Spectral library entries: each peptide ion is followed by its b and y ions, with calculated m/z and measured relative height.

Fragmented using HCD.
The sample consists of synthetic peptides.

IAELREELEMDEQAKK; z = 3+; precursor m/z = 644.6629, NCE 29
(147.113, 220) y1
(185.128, 320) b2
(275.208, 50) y2
(421.224, 50) b7(2+)
(425.210, 70) y7(2+)
(542.288, 60) b9(2+)
(603.346, 60) y5
(718.373, 170) y6
(809.909, 250) y13(2+)
(841.441, 190) b7
(849.413, 340) y7
(874.430, 839) y14(2+)
(909.949, 999) y15(2+)
(954.525, 210) b8
(978.456, 180) y8
(1083.568, 190) b9

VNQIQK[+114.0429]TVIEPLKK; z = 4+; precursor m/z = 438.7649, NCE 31
(130.102, 20) y3(3+)
(147.113, 140) y1
(214.119, 160) b2
(243.176, 190) y4(2+)
(275.208, 230) y2
(342.177, 250) b3
(364.239, 70) y6(2+)
(388.292, 80) y3
(413.773, 50) y7(2+)
(455.261, 100) b4
(464.297, 80) y8(2+)
(485.345, 999) y4
(583.320, 60) b5
(585.366, 100) y9(2+)
(614.387, 300) y5
(649.396, 100) y10(2+)
(705.938, 90) y11(2+)
(727.471, 559) y6
(826.540, 150) y7
(926.505, 30) b7
(927.587, 100) y8
(1025.574, 20) b8
(1169.725, 30) y9

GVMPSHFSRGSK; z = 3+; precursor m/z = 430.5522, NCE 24
(147.113, 70) y1
(157.097, 100) b2
(288.138, 20) b3
(409.717, 70) y7(2+)
(447.267, 10) y4
(453.233, 70) y8(2+)
(501.759, 999) y9(2+)
(534.299, 10) y5
(567.280, 979) y10(2+)
(681.368, 30) y6
(818.427, 10) y7
(905.459, 10) y8

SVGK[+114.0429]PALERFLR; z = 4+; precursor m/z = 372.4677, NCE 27
(175.119, 30) y1
(187.108, 60) b2
(243.637, 20) b4(2+)
(296.190, 10) y4(2+)
(334.535, 40) y8(3+)
(415.247, 10) y9(3+)
(417.253, 50) y6(2+)
(452.772, 80) y7(2+)
(501.298, 999) y8(2+)
(622.367, 20) y9(2+)

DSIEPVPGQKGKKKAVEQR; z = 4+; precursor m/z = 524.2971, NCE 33
(175.119, 10) y1
(203.066, 90) b2
(303.178, 70) y2
(316.150, 40) b3
(365.714, 20) y6(2+)
(429.761, 20) y7(2+)
(432.220, 10) y3
(445.193, 30) b4
(485.291, 679) y13(3+)
(518.314, 50) y14(3+)
(522.320, 20) y9(2+)
(531.289, 30) y4
(550.665, 250) y15(3+)
(586.367, 20) y10(2+)
(593.679, 50) y16(3+)
(602.326, 60) y5
(631.374, 10) y17(3+)
(650.396, 10) y11(2+)
(678.907, 60) y12(2+)
(727.434, 999) y13(2+)
(730.421, 50) y6
(776.968, 40) y14(2+)
(825.494, 80) y15(2+)
(858.516, 10) y7
(1043.632, 20) y9

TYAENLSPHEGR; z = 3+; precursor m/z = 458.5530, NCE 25
(232.140, 60) y2
(249.625, 30) y4(2+)
(265.118, 260) b2
(298.151, 70) y5(2+)
(336.155, 40) b3
(341.667, 60) y6(2+)
(361.183, 40) y3
(398.209, 30) y7(2+)
(455.230, 190) y8(2+)
(498.242, 30) y4
(519.752, 180) y9(2+)
(555.270, 999) y10(2+)
(595.295, 460) y5
(636.802, 80) y11(2+)
(682.327, 310) y6
(795.411, 60) y7
(909.454, 60) y8

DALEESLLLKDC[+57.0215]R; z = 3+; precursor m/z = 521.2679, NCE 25
(187.071, 300) b2
(300.155, 90) b3
(335.150, 190) y2
(402.723, 20) y6(2+)
(429.198, 20) b4
(450.177, 30) y3
(502.781, 100) y8(2+)
(567.303, 420) y9(2+)
(578.271, 40) y4
(631.824, 999) y10(2+)
(688.366, 769) y11(2+)
(691.356, 50) y5
(723.885, 10) y12(2+)
(804.440, 30) y6

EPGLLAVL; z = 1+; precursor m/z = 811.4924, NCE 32
(227.103, 26) b2
(231.170, 184) y2
(284.124, 158) b3
(302.207, 26) y3
(397.208, 447) b4
(415.292, 53) y4
(510.292, 579) b5
(581.329, 999) b6
(680.398, 473) b7
(682.450, 53) y7

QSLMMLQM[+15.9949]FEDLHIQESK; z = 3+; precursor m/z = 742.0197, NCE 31
(147.113, 354) y1
(216.098, 375) b2
(234.145, 770) y2
(329.182, 312) b3
(363.187, 208) y3
(371.198, 250) y6(2+)
(427.740, 229) y7(2+)
(460.222, 83) b4
(485.254, 62) y8(2+)
(491.246, 541) y4
(549.775, 42) y9(2+)
(604.330, 583) y5
(696.827, 416) y11(2+)
(741.389, 999) y6
(760.856, 208) y12(2+)
(817.398, 437) y13(2+)
(854.473, 250) y7
(882.918, 354) y14(2+)
(948.439, 208) y15(2+)
(969.500, 416) y8
(1004.981, 83) y16(2+)
(1098.543, 333) y9
(1245.611, 375) y10
(1392.646, 146) y11

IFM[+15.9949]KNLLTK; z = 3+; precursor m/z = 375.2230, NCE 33
(147.113, 999) y1
(248.160, 886) y2
(261.160, 81) b2
(358.737, 64) y6(2+)
(361.245, 306) y3
(432.255, 290) y7(2+)
(474.329, 129) y4
(505.789, 129) y8(2+)
(588.372, 370) y5
(650.333, 113) b5
(716.466, 532) y6
(763.417, 48) b6
(863.502, 48) y7

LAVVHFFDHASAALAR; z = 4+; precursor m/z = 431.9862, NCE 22
(185.128, 100) b2
(246.156, 20) y2
(356.187, 20) b9(3+)
(359.240, 30) y3
(379.866, 30) b10(3+)
(398.725, 20) y8(2+)
(408.877, 20) b11(3+)
(430.277, 50) y4
(448.227, 160) y12(3+)
(481.249, 140) y13(3+)
(501.314, 70) y5
(514.272, 579) y14(3+)
(529.773, 40) y10(2+)
(533.777, 40) b9(2+)
(537.951, 999) y15(3+)
(588.346, 150) y6
(603.307, 120) y11(2+)
(648.330, 10) b12(2+)
(659.383, 60) y7
(671.836, 110) y12(2+)
(683.849, 10) b13(2+)
(721.370, 60) y13(2+)

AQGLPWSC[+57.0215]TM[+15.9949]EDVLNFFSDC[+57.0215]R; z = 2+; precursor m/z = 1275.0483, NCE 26
(175.119, 20) y1
(200.103, 40) b2
(257.124, 160) b3
(335.150, 130) y2
(370.208, 110) b4
(450.177, 50) y3
(537.209, 160) y4
(653.341, 80) b6
(684.277, 170) y5
(740.373, 40) b7
(831.345, 130) y6
(900.403, 10) b8
(945.388, 180) y7
(1001.451, 20) b9
(1058.472, 220) y8
(1090.448, 999) y17(2+)
(1146.990, 50) y18(2+)
(1157.541, 60) y9
(1175.500, 110) y19(2+)
(1272.568, 30) y10
(1392.556, 10) b12
(1401.610, 10) y11
(1491.624, 20) b13

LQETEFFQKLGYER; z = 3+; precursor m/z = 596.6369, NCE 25
(175.119, 20) y1
(242.150, 280) b2
(371.193, 40) b3
(383.216, 10) y6(2+)
(467.225, 10) y3
(520.780, 30) y8(2+)
(524.246, 90) y4
(594.314, 90) y9(2+)
(637.330, 60) y5
(658.835, 60) y10(2+)
(709.359, 230) y11(2+)
(773.880, 999) y12(2+)
(837.910, 150) y13(2+)
(893.484, 30) y7
(1040.552, 20) y8
(1187.621, 10) y9